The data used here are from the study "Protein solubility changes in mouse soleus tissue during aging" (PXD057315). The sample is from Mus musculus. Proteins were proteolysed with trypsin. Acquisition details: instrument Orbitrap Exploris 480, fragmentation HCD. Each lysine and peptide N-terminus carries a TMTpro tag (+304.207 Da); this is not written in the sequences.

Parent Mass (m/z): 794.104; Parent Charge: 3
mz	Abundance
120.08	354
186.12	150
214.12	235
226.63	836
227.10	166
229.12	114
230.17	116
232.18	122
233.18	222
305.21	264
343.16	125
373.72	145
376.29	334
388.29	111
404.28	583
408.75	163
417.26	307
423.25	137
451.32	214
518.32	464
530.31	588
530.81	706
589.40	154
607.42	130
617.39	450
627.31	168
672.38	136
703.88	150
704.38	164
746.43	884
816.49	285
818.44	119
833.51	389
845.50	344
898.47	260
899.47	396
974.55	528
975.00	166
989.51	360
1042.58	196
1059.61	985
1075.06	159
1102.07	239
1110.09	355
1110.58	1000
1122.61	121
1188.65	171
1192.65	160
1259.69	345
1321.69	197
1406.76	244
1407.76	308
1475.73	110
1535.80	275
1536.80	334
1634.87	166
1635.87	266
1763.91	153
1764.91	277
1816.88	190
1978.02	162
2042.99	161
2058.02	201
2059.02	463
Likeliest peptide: VNVEVEFAEPEPERK [confident]
Modifications: only the fixed ones
Formula: C94[13C]14H172N22[15N]4O33
Theoretical neutral mass: 2379.2931 Da
Backbone bonds with an ion: 12 of 14
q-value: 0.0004
Source protein: Titin (Ttn, A2ASS6)
Location: 1651-1665
Organism: Mus musculus
Stretches of unproven order: P10-E11, P12-E13
Identified fragments:
ion	m/z
y6	1059.61
b4	746.43
y6^2+ iso1	530.81
y6^2+	530.31
b1	404.28
b6	974.55
b2	518.32
b3	617.39
y4	833.51
imm F	120.08
y8	1259.69
b5	845.50
a1	376.29
y10 iso1	1536.80
y9 iso1	1407.76
y4^2+	417.26
y4-17	816.49
y12 iso1	1764.91
y10	1535.80
y11 iso1	1635.87
whole tag	305.21
y9	1406.76
internal NV	214.12
y1	451.32
b9	1321.69
y6-17	1042.58
y7	1188.65
internal EP	227.10
y11	1634.87
y9^2+ iso1	704.38
y4-17^2+	408.75
b8	1192.65
a3	589.40
y12	1763.91
y9^2+	703.88
internal NV-28	186.12
y2	607.42
internal NVE	343.16
internal VE	229.12